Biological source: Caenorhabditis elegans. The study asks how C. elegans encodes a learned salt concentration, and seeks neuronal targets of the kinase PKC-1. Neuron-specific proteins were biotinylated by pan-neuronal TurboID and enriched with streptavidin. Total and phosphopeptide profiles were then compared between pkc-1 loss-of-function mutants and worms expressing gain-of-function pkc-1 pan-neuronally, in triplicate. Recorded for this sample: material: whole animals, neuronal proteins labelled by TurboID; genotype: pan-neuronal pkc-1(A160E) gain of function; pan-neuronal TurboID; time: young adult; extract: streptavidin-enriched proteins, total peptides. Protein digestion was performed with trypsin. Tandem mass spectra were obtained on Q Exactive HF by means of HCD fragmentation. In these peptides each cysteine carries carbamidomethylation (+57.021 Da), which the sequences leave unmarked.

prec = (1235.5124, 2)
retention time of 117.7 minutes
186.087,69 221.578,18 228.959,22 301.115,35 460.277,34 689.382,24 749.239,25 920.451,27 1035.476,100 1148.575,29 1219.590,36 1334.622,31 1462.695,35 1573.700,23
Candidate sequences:
1) NADMSDDMQQDAIDCATQALEK: 99%
PTMs: only the fixed ones | Chemical formula: C96H156N28O42S3 | Calculated mass: 2469.0094 Da | Precursor error: +0.3 ppm | Backbone bonds with an ion: 11 of 21 | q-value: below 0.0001 | Protein match: Dynein light chain 1, cytoplasmic (dlc-1, Q22799) | Species: Caenorhabditis elegans | Observed mass: 2469.010 Da | Stretches of unproven order: N1-A2, M4-D7, M8-Q9, C15-A16, T17-Q18, A19-K22
Explained peaks:
186.087,69[b2] 221.578,18[?] 228.959,22[?] 301.115,35[b3] 460.277,34[y4] 689.382,24[y6] 749.239,25[b7] 920.451,27[y8] 1035.476,100[y9] 1148.575,29[y10] 1219.590,36[y11] 1334.622,31[y12] 1462.695,35[y13] 1573.700,23[y14-NH3]